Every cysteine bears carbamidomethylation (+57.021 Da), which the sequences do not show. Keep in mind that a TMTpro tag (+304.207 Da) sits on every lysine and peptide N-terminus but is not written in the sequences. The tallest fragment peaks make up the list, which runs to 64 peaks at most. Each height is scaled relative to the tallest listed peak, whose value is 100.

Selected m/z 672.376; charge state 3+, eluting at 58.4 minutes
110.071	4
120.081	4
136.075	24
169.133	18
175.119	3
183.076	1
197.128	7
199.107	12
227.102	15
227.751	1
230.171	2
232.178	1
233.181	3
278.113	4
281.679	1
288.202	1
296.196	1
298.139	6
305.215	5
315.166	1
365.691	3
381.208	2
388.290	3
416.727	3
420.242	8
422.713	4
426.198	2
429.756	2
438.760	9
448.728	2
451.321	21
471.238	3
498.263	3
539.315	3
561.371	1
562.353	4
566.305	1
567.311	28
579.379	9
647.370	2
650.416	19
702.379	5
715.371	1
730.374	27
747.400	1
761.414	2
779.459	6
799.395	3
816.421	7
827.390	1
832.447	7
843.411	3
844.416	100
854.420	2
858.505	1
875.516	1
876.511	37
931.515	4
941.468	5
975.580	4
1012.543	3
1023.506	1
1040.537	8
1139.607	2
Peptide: DFYNPVVPEAQK (99%)
Mods: only the fixed ones | Share of listed intensity explained: 86% | Cleavages seen: 11 of 11 | Protein: Claudin-3 (CLDN3, O15551) | Organism: Homo sapiens
Ion assignments:
110.071	4 [n/a]
120.081	4 [immonium F]
136.075	24 [immonium Y]
169.133	18 [internal PV-CO]
175.119	3 [n/a]
183.076	1 [n/a]
197.128	7 [internal PV]
199.107	12 [internal PE-CO]
227.102	15 [internal PE]
227.751	1 [n/a]
230.171	2 [n/a]
232.178	1 [n/a]
233.181	3 [n/a]
278.113	4 [internal YN]
281.679	1 [y2-NH3^2]
288.202	1 [n/a]
296.196	1 [internal PVV]
298.139	6 [internal PEA]
305.215	5 [intact tag]
315.166	1 [n/a]
365.691	3 [n/a]
381.208	2 [n/a]
388.290	3 [n/a]
416.727	3 [n/a]
420.242	8 [b1]
422.713	4 [n/a]
426.198	2 [internal PEAQ]
429.756	2 [y5-H2O^2]
438.760	9 [y5^2]
448.728	2 [n/a]
451.321	21 [y1]
471.238	3 [n/a]
498.263	3 [n/a]
539.315	3 [a2]
561.371	1 [y2-H2O]
562.353	4 [y2-NH3]
566.305	1 [n/a]
567.311	28 [b2]
579.379	9 [y2]
647.370	2 [n/a]
650.416	19 [y3]
702.379	5 [a3]
715.371	1 [n/a]
730.374	27 [b3]
747.400	1 [n/a]
761.414	2 [n/a]
779.459	6 [y4]
799.395	3 [n/a]
816.421	7 [a4]
827.390	1 [b4-NH3]
832.447	7 [n/a]
843.411	3 [n/a]
844.416	100 [b4]
854.420	2 [n/a]
858.505	1 [y5-H2O]
875.516	1 [n/a]
876.511	37 [y5]
931.515	4 [n/a]
941.468	5 [b5]
975.580	4 [y6]
1012.543	3 [a6]
1023.506	1 [b6-NH3]
1040.537	8 [b6]
1139.607	2 [b7]

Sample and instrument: This sample is of Homo sapiens origin. Sample details: material: cells. Digest: trypsin. Fragmentation was carried out by HCD.